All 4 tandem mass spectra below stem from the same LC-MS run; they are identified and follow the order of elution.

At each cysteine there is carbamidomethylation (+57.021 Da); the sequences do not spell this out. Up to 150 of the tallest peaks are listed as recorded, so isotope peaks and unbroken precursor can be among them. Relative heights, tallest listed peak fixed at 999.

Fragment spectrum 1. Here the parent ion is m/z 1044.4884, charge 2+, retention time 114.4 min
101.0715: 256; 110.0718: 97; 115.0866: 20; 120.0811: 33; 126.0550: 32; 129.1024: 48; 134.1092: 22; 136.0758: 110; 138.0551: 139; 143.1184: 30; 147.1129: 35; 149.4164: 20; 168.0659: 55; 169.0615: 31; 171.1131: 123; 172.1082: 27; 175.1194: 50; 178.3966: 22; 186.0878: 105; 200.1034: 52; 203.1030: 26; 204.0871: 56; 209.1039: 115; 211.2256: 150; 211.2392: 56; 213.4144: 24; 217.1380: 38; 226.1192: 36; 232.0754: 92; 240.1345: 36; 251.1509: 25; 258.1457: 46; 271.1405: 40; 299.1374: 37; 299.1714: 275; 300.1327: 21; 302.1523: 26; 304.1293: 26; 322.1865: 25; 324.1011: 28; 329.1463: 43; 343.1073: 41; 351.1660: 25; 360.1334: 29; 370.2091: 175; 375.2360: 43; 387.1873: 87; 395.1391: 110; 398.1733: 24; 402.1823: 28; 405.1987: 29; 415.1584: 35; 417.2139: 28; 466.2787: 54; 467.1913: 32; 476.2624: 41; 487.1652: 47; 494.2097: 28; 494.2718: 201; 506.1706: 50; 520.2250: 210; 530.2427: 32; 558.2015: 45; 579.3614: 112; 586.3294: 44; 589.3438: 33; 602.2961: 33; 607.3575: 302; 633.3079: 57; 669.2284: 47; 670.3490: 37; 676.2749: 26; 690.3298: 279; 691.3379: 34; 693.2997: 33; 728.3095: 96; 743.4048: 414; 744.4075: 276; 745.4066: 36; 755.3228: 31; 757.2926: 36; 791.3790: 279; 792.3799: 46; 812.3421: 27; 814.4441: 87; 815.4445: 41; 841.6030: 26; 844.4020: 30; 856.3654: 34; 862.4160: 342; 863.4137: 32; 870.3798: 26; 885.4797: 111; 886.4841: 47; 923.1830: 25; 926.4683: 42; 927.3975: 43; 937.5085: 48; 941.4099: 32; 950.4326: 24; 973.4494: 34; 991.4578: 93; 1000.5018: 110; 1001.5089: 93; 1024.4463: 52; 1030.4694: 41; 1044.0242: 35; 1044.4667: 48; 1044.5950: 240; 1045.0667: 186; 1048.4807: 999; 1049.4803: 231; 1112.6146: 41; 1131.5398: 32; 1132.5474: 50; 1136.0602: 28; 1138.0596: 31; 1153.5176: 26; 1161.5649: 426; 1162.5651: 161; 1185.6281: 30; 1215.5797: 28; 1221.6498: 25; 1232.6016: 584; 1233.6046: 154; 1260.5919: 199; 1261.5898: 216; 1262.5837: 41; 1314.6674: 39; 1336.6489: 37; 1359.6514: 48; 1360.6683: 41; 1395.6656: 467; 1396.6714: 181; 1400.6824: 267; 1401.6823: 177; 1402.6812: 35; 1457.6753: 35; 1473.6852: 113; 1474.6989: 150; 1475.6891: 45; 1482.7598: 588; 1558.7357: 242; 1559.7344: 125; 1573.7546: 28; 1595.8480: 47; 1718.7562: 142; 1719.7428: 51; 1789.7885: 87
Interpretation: VAQACYYALGQ[Deamidated]ATGLDEEK (99%)
Modifications: deamidation on Q11
Peak labels:
imm Q: 101.0715
y1-H2O: 129.1024
imm Y: 136.0758
a2: 143.1184
y1: 147.1129
b2: 171.1131
internal AQ-CO: 172.1082
internal AQ: 200.1034
internal AC: 232.0754
y2-H2O: 258.1457
internal AQA: 271.1405
b3: 299.1714
internal CY: 324.1011
internal QAC: 360.1334
b4: 370.2091
y3-H2O: 387.1873
internal ACY: 395.1391
internal YYA: 398.1733
y3: 405.1987
internal CYY: 487.1652
y4: 520.2250
b5: 530.2427
internal ACYY: 558.2015
y5: 633.3079
b6-NH3: 676.2749
y6: 690.3298
y6 iso1: 691.3379
b6: 693.2997
y7: 791.3790
y7 iso1: 792.3799
y8-H2O: 844.4020
b7: 856.3654
y8: 862.4160
y8 iso1: 863.4137
b8: 927.3975
y17-H2O 2+: 950.4326
y9-H2O: 973.4494
y9: 991.4578
y10-H2O: 1030.4694
y10: 1048.4807
y10 iso1: 1049.4803
y11: 1161.5649
y11 iso1: 1162.5651
y12-NH3: 1215.5797
y12: 1232.6016
y12 iso1: 1233.6046
y13: 1395.6656
y13 iso1: 1396.6714
y14: 1558.7357
y14 iso1: 1559.7344
y15: 1718.7562
y16: 1789.7885

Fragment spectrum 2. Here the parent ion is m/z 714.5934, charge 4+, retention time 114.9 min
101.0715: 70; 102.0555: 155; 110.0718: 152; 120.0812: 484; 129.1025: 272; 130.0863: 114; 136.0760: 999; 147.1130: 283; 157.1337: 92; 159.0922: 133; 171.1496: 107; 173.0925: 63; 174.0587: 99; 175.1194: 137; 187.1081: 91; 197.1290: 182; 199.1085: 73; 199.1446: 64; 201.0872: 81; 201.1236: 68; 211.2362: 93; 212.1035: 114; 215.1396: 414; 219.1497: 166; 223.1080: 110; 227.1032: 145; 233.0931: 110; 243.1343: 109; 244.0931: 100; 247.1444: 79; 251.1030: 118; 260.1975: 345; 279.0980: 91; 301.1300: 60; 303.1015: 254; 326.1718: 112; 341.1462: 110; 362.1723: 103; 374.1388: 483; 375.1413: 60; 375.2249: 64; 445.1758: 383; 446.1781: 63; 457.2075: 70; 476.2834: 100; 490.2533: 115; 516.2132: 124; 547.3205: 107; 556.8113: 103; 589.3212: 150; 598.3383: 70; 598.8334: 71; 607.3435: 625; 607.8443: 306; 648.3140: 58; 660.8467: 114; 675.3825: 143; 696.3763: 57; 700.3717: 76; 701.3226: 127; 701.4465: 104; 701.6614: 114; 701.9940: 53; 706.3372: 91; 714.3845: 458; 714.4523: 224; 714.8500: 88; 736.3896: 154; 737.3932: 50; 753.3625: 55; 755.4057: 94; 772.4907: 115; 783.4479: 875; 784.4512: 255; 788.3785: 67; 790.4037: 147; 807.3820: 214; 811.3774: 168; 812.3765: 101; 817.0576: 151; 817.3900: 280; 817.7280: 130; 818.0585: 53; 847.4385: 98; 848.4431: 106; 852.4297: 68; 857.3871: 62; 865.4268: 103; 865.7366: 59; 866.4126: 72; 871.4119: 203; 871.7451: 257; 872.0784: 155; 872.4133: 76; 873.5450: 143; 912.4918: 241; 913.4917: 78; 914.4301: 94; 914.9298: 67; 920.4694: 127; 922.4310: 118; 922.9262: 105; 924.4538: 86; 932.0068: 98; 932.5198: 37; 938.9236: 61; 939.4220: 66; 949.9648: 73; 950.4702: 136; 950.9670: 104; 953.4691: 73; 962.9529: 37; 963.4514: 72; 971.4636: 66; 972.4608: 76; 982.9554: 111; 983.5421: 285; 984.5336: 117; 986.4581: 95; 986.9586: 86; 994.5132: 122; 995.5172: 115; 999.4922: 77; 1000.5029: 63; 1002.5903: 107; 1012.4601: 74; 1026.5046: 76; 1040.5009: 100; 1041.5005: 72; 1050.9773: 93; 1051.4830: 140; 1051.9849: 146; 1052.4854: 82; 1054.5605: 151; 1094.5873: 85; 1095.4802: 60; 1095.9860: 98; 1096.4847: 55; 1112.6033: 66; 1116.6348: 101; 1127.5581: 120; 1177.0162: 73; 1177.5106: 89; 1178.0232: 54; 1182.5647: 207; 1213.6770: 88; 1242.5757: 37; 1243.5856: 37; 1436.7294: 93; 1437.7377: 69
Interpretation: ELYSFLHHQNRYGSEQEFVDDLK isolated at M+1 (90%)
Modifications: none
Peak labels:
imm Q: 101.0715
a1: 102.0555
imm H: 110.0718
imm F: 120.0812
y1-H2O: 129.1025
y1-NH3: 130.0863
imm Y: 136.0760
y1: 147.1130
a2: 215.1396
b2: 243.1343
y2: 260.1975
internal FVD: 362.1723
y3: 375.2249
y4: 490.2533
y5: 589.3212
y17 3+: 701.3226
y17 3+ iso1: 701.6614
y17 3+ iso2: 701.9940
y6: 736.3896
y6 iso1: 737.3932
y20 3+: 817.0576
y20 3+ iso1: 817.3900
y20 3+ iso2: 817.7280
y20 3+ iso3: 818.0585
y7: 865.4268
y21 3+: 871.4119
y21 3+ iso1: 871.7451
y21 3+ iso2: 872.0784
y21 3+ iso3: 872.4133
y15 2+: 914.4301
y15 2+ iso1: 914.9298
b15-H2O 2+: 922.4310
b15-H2O 2+ iso1: 922.9262
y16 2+: 982.9554
b16-H2O 2+: 986.4581
b16-H2O 2+ iso1: 986.9586
b17-H2O 2+: 1050.9773
y17 2+: 1051.4830
y17 2+ iso1: 1051.9849
y17 2+ iso2: 1052.4854

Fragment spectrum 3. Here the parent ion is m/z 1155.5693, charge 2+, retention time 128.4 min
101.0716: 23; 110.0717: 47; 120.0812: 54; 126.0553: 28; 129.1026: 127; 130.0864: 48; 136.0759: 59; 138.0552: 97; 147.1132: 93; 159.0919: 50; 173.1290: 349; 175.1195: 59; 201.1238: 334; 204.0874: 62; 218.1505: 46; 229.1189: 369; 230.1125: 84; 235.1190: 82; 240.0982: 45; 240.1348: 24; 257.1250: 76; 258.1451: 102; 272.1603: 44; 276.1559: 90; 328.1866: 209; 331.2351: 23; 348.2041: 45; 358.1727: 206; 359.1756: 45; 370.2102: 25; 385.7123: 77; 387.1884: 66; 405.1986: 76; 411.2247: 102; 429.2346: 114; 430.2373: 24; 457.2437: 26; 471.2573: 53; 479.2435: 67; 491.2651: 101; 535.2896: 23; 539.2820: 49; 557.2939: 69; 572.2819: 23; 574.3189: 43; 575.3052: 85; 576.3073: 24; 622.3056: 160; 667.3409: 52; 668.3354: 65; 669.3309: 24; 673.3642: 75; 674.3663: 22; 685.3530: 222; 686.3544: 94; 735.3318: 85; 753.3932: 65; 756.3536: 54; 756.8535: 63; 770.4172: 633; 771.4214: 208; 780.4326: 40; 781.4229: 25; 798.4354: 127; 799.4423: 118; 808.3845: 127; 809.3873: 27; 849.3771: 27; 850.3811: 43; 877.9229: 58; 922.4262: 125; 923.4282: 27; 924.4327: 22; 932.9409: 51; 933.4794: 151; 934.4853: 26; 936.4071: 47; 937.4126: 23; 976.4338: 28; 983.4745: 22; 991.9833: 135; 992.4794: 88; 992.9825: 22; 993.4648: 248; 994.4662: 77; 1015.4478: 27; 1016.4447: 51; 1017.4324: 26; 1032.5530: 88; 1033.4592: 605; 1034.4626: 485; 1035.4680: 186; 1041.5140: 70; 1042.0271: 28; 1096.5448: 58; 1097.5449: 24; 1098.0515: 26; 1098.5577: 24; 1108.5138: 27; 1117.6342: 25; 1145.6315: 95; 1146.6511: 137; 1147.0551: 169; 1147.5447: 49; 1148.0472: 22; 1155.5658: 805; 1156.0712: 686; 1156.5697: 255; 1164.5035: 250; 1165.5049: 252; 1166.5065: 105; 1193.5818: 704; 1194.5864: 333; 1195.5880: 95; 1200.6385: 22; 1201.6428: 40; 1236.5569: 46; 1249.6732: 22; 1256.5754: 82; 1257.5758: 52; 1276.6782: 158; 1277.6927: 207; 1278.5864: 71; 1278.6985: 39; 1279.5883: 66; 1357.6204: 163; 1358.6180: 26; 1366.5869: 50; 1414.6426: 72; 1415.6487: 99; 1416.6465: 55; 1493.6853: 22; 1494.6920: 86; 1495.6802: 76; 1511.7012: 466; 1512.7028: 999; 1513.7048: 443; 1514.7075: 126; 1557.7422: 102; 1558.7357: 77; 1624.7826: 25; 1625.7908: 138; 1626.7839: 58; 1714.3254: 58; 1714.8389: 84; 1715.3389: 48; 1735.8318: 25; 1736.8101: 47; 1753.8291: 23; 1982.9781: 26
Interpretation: DLVTQQLPHLMPSNCGLEEK isolated at M+1 (90%)
Modifications: only the fixed ones
Peak labels:
imm Q: 101.0716
imm H: 110.0717
y1-H2O: 129.1026
y1-NH3: 130.0864
y1: 147.1132
a2: 201.1238
b2: 229.1189
y2-H2O: 258.1451
y2: 276.1559
b3: 328.1866
internal LPH: 348.2041
internal TQQ: 358.1727
internal TQQ iso1: 359.1756
internal QQL: 370.2102
y3-H2O: 387.1884
y3: 405.1986
b4-H2O: 411.2247
b4: 429.2346
b4 iso1: 430.2373
internal VTQQ: 457.2437
internal TQQL: 471.2573
internal PHLM: 479.2435
b5-H2O: 539.2820
b5: 557.2939
y5: 575.3052
y5 iso1: 576.3073
b6-H2O: 667.3409
b6: 685.3530
b6 iso1: 686.3544
y6: 735.3318
y13 2+: 756.3536
y13 2+ iso1: 756.8535
b7-H2O: 780.4326
b7: 798.4354
b7 iso1: 799.4423
y7: 849.3771
y7 iso1: 850.3811
y8: 936.4071
y8 iso1: 937.4126
y9-H2O: 1015.4478
y9-NH3: 1016.4447
b9: 1032.5530
y9: 1033.4592
y9 iso1: 1034.4626
y9 iso2: 1035.4680
a10: 1117.6342
b10: 1145.6315
y10: 1164.5035
y10 iso1: 1165.5049
y10 iso2: 1166.5065
b11: 1276.6782
b11 iso1: 1277.6927
b11 iso2: 1278.6985
y12: 1414.6426
y12 iso1: 1415.6487
y12 iso2: 1416.6465
y13-H2O: 1493.6853
y13-H2O iso1: 1494.6920
y13: 1511.7012
y13 iso1: 1512.7028
y13 iso2: 1513.7048
y13 iso3: 1514.7075
y14: 1624.7826
y14 iso1: 1625.7908
y14 iso2: 1626.7839

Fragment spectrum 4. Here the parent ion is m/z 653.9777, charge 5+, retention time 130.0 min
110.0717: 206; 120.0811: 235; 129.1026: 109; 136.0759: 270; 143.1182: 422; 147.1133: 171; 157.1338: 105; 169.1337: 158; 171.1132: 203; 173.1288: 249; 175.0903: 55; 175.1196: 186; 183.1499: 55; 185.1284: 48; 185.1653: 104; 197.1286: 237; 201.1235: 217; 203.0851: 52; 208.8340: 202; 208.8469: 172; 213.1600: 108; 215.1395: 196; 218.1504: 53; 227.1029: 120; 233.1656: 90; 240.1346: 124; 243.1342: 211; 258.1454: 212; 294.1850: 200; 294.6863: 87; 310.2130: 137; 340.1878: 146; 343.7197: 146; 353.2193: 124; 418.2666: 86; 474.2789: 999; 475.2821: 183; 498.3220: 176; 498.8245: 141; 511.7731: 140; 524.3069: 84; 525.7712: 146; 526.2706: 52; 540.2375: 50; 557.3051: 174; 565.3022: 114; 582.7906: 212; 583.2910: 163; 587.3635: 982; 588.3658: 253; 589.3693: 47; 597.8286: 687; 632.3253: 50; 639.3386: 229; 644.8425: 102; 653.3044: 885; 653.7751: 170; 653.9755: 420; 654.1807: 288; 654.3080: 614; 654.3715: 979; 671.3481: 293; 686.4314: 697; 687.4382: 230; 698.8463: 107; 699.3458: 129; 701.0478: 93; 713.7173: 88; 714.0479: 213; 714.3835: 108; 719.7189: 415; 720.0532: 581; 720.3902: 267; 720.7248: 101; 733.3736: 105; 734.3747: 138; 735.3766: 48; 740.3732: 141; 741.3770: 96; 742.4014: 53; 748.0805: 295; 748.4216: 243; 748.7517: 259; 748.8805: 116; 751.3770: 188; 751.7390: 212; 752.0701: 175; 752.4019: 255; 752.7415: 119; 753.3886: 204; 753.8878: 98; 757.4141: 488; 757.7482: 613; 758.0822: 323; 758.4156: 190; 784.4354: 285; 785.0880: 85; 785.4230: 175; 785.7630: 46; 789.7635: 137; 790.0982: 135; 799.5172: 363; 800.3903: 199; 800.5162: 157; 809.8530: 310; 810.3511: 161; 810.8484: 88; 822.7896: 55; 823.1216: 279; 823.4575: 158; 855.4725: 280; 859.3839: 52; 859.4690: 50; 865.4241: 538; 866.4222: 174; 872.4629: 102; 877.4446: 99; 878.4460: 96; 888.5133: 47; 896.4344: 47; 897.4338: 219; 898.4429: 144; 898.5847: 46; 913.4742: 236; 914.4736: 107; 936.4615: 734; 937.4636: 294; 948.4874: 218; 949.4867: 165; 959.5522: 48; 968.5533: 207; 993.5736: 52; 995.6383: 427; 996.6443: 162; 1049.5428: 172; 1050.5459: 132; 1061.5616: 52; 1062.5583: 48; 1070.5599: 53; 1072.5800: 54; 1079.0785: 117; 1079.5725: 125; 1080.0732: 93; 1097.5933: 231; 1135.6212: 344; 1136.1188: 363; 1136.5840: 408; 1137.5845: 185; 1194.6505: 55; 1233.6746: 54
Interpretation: IEASRNELHNLLDKPQLQGIPVLVLGNKR isolated at M+1 (90%)
Modifications: none
Peak labels:
imm H: 110.0717
internal GI-CO: 143.1182
internal PV-CO: 169.1337
internal GI: 171.1132
y1: 175.1196
internal VL-CO: 185.1653
internal PV: 197.1286
internal VL: 213.1600
a2: 215.1395
b2: 243.1342
y5 2+: 294.1850
y5 2+ iso1: 294.6863
internal IPV: 310.2130
y6 2+: 343.7197
y4: 474.2789
y4 iso1: 475.2821
y9 2+: 498.3220
y9 2+ iso1: 498.8245
b9 2+: 525.7712
b9 2+ iso1: 526.2706
b5: 557.3051
b10 2+: 582.7906
b10 2+ iso1: 583.2910
y5: 587.3635
y5 iso1: 588.3658
y5 iso2: 589.3693
b11 2+: 639.3386
parent 5+: 653.7751
parent 5+ iso1: 653.9755
parent 5+ iso2: 654.1807
b6: 671.3481
y6: 686.4314
y6 iso1: 687.4382
b19 3+: 719.7189
b19 3+ iso1: 720.0532
b19 3+ iso2: 720.3902
b19 3+ iso3: 720.7248
b13 2+: 753.3886
b13 2+ iso1: 753.8878
b20 3+: 757.4141
b20 3+ iso1: 757.7482
b20 3+ iso2: 758.0822
b20 3+ iso3: 758.4156
b21 3+: 789.7635
b21 3+ iso1: 790.0982
y7: 799.5172
b7: 800.3903
y7 iso1: 800.5162
b22 3+: 822.7896
b22 3+ iso1: 823.1216
b22 3+ iso2: 823.4575
y8: 898.5847
b8: 913.4742
b8 iso1: 914.4736
y9: 995.6383
y9 iso1: 996.6443
b19-NH3 2+: 1070.5599
b19 2+: 1079.0785
b19 2+ iso1: 1079.5725
b19 2+ iso2: 1080.0732
b20 2+: 1135.6212
b20 2+ iso1: 1136.1188
b22 2+: 1233.6746

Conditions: The sample originates from Homo sapiens. The sample: material: stimulated saliva; extract: LysC and trypsin digest; method: nano-LC C18 reversed phase, Q Exactive HF, top12 DDA HCD. Digestion protease: trypsin. The technique used to fragment the peptides was HCD.